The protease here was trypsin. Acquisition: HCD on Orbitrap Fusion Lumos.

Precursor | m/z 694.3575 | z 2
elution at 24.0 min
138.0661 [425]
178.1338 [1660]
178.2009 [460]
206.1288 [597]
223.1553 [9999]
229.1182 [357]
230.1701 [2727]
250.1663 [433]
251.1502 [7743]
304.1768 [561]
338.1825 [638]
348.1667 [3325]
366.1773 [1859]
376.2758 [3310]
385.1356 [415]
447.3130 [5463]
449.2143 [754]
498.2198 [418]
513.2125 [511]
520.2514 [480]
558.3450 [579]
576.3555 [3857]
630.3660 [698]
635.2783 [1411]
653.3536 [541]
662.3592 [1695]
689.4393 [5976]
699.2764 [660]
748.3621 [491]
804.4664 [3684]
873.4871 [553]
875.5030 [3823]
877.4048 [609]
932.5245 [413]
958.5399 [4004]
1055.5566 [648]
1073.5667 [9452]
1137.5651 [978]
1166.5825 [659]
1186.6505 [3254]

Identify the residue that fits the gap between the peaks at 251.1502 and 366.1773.
That is a gap of 115.0271, so it matches aspartate (D) (residue mass 115.0269).

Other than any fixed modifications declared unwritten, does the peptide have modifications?
Yes, the peptide bears oxidation on M4 and a TMT 6/10/11-plex tag on K10.

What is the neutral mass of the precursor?
Evaluating 2 × (m/z − 1.00728) gives 1386.700 Da.

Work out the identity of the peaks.
- y1+ +K(tmt), 376.2758
- y2+ +A, 447.3130
- y3+ +E, 576.3555
- y4+ +L, 689.4393
- y5+ +D, 804.4664
- y6+ +A, 875.5030
- y8+ +DM(ox), 1137.5651
- b2+ +HL, 251.1502
- b3+ +D, 366.1773
- b4+ +M(ox), 513.2125
- b6+ +AD, 699.2764
- y3-H2O+, 558.3450
- y7-CH4SO+, 958.5399
- y8-CH4SO+, 1073.5667
- y9-CH4SO+, 1186.6505
- b3-H2O+, 348.1667
- b4-CH4SO+, 449.2143
- b5-CH4SO+, 520.2514
- b6-CH4SO+, 635.2783
- b7-CH4SO+, 748.3621
- b8-CH4SO+, 877.4048
- a2+, 223.1553
- a3+, 338.1825
- prec-CH4SO++, 662.3592
- internal-LD, 229.1182
- cleaved tag, 230.1701

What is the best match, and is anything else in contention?
HLDM(ox)ADLEAK(tmt)
Certainty: confident

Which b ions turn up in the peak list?
b2, b3, b4 and b6.

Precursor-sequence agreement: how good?
Calculation gives m/z 694.3581, hence an error of -0.8 ppm.

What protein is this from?
2-amino-3-ketobutyrate coenzyme A ligase, mitochondrial (Gcat, O88986), residues 175 to 184.

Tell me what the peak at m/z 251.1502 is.
Identity of m/z 251.1502: b2+ - the first 2 residues (HL), charge 1+.